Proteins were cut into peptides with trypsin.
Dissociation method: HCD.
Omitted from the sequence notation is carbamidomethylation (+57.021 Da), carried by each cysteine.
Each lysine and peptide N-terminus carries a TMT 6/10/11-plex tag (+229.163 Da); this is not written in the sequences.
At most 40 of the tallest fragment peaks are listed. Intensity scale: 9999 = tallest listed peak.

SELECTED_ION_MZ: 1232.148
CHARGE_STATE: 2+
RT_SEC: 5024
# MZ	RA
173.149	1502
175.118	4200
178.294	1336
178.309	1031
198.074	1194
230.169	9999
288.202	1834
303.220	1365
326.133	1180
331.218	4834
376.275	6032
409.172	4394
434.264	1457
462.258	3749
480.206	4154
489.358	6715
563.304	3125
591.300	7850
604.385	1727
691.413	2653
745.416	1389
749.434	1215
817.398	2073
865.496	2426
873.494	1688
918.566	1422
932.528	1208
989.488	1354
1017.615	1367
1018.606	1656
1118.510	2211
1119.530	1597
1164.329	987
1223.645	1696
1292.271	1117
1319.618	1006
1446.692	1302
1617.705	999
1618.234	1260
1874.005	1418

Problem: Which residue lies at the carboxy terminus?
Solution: K = lysine.

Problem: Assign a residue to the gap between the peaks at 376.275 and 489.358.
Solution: It works out to 113.083, which fits leucine or isoleucine (L/I) (residue mass 113.084).

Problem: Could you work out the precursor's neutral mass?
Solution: In daltons, 2462.281, from (m/z − 1.00728) × 2.

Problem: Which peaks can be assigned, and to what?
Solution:
| m/z | ion |
|---|---|
| 376.28 | y(1) |
| 489.36 | y(2) |
| 604.39 | y(3) |
| 691.41 | y(4) |
| 1017.62 | y(7) |
| 331.22 | b(1) |
| 462.26 | b(2) |
| 591.30 | b(3) |
| 817.40 | b(5) |
| 989.49 | b(7) |
| 1118.51 | b(8) |
| 1446.69 | b(11) |
| 303.22 | a(1) |
| 434.26 | a(2) |
| 563.30 | a(3) |
| 1223.65 | parent-NH3++ |
| 230.17 | intact tag |

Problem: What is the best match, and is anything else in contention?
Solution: TMEPETAELSQVNLSDLK (prob. 90%)